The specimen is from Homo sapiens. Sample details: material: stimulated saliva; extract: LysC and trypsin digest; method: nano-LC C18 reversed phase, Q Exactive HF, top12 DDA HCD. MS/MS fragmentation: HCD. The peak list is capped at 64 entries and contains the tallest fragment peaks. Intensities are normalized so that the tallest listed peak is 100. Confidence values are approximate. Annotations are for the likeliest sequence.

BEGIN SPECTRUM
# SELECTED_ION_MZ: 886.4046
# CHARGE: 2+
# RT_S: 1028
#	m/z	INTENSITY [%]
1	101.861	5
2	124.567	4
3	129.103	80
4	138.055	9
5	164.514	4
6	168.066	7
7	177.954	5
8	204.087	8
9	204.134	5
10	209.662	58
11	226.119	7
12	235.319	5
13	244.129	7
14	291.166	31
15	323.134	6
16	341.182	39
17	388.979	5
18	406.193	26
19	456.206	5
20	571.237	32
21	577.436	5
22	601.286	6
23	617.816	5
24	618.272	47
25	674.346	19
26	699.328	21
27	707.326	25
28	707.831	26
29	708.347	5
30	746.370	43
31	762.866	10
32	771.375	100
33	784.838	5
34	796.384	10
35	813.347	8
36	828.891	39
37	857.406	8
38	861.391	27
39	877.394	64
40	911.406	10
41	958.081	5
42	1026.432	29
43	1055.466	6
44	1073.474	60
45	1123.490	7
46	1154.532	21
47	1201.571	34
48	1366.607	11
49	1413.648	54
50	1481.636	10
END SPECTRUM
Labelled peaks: 204.134 is y2 +GK, 291.166 is y3 +S, 406.193 is y4 +D, 618.272 is y6 +PD, 746.370 is y7 +K, 861.391 is y8 +D, 1073.474 is y10 +PD, 1201.571 is y11 +K, 601.286 is y11^2, 1413.648 is y13 +PD, 707.326 is y13^2, 771.375 is y14^2 +K, 828.891 is y15^2 +D, 456.206 is b4, 571.237 is b5 +D, 699.328 is b6 +K, 796.384 is b7 +P, 911.406 is b8 +D, 1026.432 is b9 +D, 1154.532 is b10 +K, 1366.607 is b12 +PD, 1481.636 is b13 +D, 784.838 is b14^2 +S, 813.347 is b15^2 +G, 129.103 is y1-H2O, 1055.466 is y10-H2O, 762.866 is y14-NH3^2, 877.394 is precursor-H2O^2, 244.129 is internal DK, 341.182 is internal DKP, 707.831 is y13^2 iso1
Match: DDKPDKPDDKPDDSGK, 99%
Modified residues: none | Precursor error: +2.2 ppm | Intensity explained: 83% | Protein's organism: Homo sapiens | Neutral mass: 1770.795 Da